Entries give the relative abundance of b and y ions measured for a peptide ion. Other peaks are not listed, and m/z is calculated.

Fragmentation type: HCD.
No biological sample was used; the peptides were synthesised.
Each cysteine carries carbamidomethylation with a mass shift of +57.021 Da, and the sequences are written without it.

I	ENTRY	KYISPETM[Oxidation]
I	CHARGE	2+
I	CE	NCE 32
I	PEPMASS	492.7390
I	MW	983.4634
166.053:1.00 [y1];
267.101:0.97 [y2];
292.166:0.11 [b2];
405.250:0.39 [b3];
492.282:0.36 [b4];
493.196:0.40 [y4];
580.228:0.18 [y5];
718.377:0.34 [b6];
819.425:0.14 [b7]
//

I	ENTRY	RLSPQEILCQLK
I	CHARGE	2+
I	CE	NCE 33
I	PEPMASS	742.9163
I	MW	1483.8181
147.113:0.55 [y1];
260.197:0.48 [y2];
270.192:0.04 [b2];
356.193:0.15 [b6++];
357.224:0.18 [b3];
388.255:0.17 [y3];
412.735:0.32 [b7++];
469.277:0.24 [b8++];
548.286:0.39 [y4];
549.292:0.16 [b9++];
582.336:0.14 [b5];
613.322:0.05 [b10++];
661.370:0.33 [y5];
669.864:0.09 [b11++];
711.378:0.75 [b6];
774.454:0.09 [y6];
824.462:0.81 [b7];
903.497:0.03 [y7];
937.547:1.00 [b8];
1097.577:0.41 [b9];
1128.608:0.09 [y9];
1215.640:0.04 [y10];
1225.636:0.63 [b10];
1328.724:0.04 [y11];
1338.720:0.34 [b11]
//

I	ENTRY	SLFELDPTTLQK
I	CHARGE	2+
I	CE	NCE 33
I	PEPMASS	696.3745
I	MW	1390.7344
147.113:0.04 [y1];
201.123:0.36 [b2];
275.171:0.11 [y2];
344.205:0.05 [y6++];
348.192:0.17 [b3];
388.255:0.11 [y3];
477.234:0.10 [b4];
489.303:0.11 [y4];
590.351:0.05 [y5];
687.404:1.00 [y6];
802.430:0.36 [y7];
915.515:0.37 [y8];
1044.557:0.21 [y9];
1191.626:0.16 [y10]
//